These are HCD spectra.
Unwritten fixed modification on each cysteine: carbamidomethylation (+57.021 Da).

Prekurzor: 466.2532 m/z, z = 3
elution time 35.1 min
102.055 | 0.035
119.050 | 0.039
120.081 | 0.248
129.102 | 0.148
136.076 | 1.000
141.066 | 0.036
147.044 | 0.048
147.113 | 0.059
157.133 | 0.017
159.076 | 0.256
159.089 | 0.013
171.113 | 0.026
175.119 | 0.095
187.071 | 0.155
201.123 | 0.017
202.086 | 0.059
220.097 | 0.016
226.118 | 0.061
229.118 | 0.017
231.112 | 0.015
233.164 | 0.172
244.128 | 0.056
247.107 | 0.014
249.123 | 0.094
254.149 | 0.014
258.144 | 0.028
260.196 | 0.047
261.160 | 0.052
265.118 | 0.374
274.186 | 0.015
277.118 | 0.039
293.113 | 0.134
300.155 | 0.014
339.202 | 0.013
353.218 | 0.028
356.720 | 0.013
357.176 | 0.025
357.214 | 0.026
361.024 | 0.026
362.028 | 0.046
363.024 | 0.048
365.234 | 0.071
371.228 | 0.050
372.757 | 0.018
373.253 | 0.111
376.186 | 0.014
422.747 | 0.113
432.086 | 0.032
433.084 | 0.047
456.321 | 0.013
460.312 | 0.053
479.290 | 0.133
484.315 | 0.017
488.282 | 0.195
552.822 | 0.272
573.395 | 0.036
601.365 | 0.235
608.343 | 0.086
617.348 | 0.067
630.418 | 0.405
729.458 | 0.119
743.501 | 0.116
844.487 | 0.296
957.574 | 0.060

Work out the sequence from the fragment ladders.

The precursor appears at m/z 466.2532 with charge 3+; its neutral mass is 1395.738 Da.

y ions in order from the C-terminus, measured from water plus a proton (19.018):
y1 175.119: +156.101 = R
y2 274.186: +99.067 = V
y3 373.253: +99.067 = V
y4 488.282: +115.029 = D
y5 601.365: +113.083 = L/I
y6 729.458: +128.093 = K
y7 844.487: +115.029 = D
y8 957.574: +113.087 = L/I
MH+ exceeds the last y ion by 439.17, corresponding to unidentified residues

The steps fix (439.17 Da)LDKLDVVR, where a mass stands for residues that they leave open. Any L could be I.

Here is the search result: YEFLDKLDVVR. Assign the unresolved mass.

Gap 439.17 -> YEF (439.174)
Calculated mass 1395.740 Da; observed 1395.738 Da.

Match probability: 0.99
Peak annotations:
102.06: Imm-E
120.08: Imm-F
136.08: Imm-Y
175.12: y1
201.12: LD-CO internal
229.12: LD internal
233.16: FL-CO internal
244.13: DK internal
249.12: EF-CO internal
261.16: FL internal
265.12: a2
274.19: y2
277.12: EF internal
293.11: b2
356.72: y6-NH3 2+
357.21: LDK internal
365.23: y6 2+
373.25: y3
376.19: FLD internal
422.75: y7 2+
479.29: y8 2+
488.28: y4
552.82: y9 2+
601.37: y5
608.34: y10-H2O 2+
617.35: y10 2+
729.46: y6
844.49: y7
957.57: y8